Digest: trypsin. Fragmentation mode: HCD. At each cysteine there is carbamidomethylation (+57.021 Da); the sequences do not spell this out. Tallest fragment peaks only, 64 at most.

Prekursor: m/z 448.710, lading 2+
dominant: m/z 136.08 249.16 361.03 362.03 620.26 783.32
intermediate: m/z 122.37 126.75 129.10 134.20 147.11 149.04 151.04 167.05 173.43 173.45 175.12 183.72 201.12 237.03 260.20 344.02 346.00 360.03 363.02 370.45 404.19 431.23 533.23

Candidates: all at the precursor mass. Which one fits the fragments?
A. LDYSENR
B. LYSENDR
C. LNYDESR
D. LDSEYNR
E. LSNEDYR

Choice B (LYSENDR). Per candidate, the matched b and y ions number 2 for A, 5 for B, 2 for C, 2 for D and 3 for E.

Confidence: 99%
Annotation: immonium Y at 136.08; y1 at 175.12; a2 at 249.16; y3 at 404.19; y4 at 533.23; y5 at 620.26; y6 at 783.32